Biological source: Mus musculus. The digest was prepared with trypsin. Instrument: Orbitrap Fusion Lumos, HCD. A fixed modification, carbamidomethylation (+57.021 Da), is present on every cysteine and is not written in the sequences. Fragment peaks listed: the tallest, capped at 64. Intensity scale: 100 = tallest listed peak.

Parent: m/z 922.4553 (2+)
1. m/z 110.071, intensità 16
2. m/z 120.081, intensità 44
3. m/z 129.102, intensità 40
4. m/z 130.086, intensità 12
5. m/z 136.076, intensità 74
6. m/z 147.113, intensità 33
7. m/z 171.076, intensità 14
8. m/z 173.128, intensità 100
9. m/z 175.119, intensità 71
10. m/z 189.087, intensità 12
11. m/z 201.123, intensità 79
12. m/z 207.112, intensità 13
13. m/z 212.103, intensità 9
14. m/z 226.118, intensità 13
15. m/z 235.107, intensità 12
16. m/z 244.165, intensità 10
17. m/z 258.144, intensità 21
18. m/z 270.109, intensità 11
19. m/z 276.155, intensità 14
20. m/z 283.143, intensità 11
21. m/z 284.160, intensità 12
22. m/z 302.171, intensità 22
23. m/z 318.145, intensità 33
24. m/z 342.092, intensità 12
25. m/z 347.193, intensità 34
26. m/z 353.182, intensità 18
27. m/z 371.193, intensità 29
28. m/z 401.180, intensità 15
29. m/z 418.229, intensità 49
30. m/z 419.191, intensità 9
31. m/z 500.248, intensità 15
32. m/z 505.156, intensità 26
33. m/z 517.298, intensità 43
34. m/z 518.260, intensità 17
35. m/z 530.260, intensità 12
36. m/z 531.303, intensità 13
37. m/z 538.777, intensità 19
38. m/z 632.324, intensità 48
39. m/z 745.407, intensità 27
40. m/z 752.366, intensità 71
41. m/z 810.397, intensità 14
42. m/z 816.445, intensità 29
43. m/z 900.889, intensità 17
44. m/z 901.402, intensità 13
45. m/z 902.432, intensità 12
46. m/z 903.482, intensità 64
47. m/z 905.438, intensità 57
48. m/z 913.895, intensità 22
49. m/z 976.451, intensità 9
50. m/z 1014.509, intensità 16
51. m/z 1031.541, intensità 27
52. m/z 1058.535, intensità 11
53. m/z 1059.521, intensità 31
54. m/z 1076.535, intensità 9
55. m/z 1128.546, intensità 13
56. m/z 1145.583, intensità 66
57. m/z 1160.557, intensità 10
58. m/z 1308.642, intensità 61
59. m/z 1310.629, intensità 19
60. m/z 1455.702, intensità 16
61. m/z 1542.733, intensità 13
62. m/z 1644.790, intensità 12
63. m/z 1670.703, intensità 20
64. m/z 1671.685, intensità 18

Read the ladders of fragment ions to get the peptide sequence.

The precursor at m/z 922.4553, charge 2+, has a neutral mass of 1842.896 Da.

y series from the C-terminal end, starting value H2O + H+ (19.018):
y1 147.113: +128.095 = K
y2 276.155: +129.042 = E
y3 347.193: +71.038 = A
y4 418.229: +71.036 = A
y5 517.298: +99.069 = V
y6 632.324: +115.026 = D
y7 745.407: +113.083 = L/I
y8 816.445: +71.038 = A
y9 903.482: +87.037 = S
y10 1031.541: +128.059 = Q
y11 1145.583: +114.042 = N
y12 1308.642: +163.059 = Y
y13 1455.702: +147.060 = F
y14 1542.733: +87.031 = S
MH+ minus the last y ion: 301.17 = a gap, left open

b ions: N-terminus first, starting mass one proton (1.007):
b2 201.123: +200.116 = a gap, perhaps L/I + S, or T + V
b3 302.171: +101.048 = T

These singly charged ions give only part of the sequence: [200.116]TSFYNQSALDVAAEK. L = Leu or Ile.

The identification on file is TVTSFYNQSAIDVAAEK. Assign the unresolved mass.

200.116: TV, 200.116 by calculation
Whole peptide: calculated 1842.900 Da, measured 1842.896.

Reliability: 99%
Fragment annotation: 147.11 [y1], 276.16 [y2], 347.19 [y3], 418.23 [y4], 517.30 [y5], 632.32 [y6], 745.41 [y7], 816.45 [y8], 903.48 [y9], 1031.54 [y10], 1145.58 [y11], 1308.64 [y12], 1455.70 [y13], 1542.73 [y14], 201.12 [b2], 302.17 [b3], 129.10 [y1-18], 130.09 [y1-17], 258.14 [y2-18], 1014.51 [y10-17], 1128.55 [y11-17], 284.16 [b3-18], 371.19 [b4-18], 518.26 [b5-18], 173.13 [a2], 171.08 [TS-18 internal], 189.09 [TS internal], 207.11 [SF-28 internal], 235.11 [SF internal], 401.18 [NQSA internal], 120.08 [Imm-F], 136.08 [Imm-Y]